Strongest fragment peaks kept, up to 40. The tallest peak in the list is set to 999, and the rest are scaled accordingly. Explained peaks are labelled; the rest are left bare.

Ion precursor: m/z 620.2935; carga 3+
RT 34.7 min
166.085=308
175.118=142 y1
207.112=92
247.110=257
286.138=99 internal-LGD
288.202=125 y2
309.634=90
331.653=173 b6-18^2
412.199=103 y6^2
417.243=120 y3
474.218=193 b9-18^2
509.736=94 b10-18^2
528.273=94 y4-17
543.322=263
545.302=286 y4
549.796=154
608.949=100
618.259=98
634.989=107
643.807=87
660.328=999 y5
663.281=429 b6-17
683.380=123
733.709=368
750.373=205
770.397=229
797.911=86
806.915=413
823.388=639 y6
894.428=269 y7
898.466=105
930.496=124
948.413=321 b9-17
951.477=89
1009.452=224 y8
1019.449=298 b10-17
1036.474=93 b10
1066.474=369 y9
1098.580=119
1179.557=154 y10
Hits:
1. QASH[Carbamidomethyl]AQLGDAYDQEIR (prob. 45%)
2. [Carbamidomethyl]-QASHAQLGDAYDQEIR (prob. 5%)
These differ only in where the modification sits.
Observed mass: 1857.859 Da

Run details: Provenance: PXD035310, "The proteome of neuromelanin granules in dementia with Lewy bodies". This sample is of Homo sapiens origin. Protease used: trypsin. MS instrument: Orbitrap Fusion Lumos | fragmentation: HCD.